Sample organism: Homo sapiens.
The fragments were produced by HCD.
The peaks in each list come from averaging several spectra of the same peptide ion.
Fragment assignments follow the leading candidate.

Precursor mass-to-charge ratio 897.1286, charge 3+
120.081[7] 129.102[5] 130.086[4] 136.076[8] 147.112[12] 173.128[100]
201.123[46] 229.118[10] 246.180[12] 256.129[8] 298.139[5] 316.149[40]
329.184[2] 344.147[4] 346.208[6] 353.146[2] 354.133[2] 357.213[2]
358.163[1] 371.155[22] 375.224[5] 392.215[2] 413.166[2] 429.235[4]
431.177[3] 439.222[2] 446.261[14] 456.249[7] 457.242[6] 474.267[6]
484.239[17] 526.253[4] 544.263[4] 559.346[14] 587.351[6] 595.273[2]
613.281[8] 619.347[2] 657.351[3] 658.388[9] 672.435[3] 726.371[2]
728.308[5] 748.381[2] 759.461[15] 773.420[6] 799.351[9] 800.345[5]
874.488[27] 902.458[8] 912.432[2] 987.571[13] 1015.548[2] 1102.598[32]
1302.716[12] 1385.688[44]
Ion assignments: 147.112: y1 +K; 246.180: y2 +V; 375.224: y3 +E; 446.261: y4 +A; 559.346: y5 +I; 672.435: y6 +I; 759.461: y7 +S; 874.488: y8 +D; 987.571: y9 +L; 1102.598: y10 +D; 1302.716: y12 +SL; 129.102: y1-H2O; 130.086: y1-NH3; 357.213: y3-H2O; 429.235: y4-NH3; 298.139: int(SLD-H2O); 316.149: int(SLD); 344.147: int(DLD); 431.177: int(DLDS)
Interpretation: ETNVILSMDNNRSLDLDSIIAEVK
Confidence: 90%
Formula: C113H193N31O42S
Theoretical neutral mass: 2688.3640 Da
Intensity explained: 37%
Taxon: Homo sapiens
Order not shown by the fragments: E1-R12, S13-L14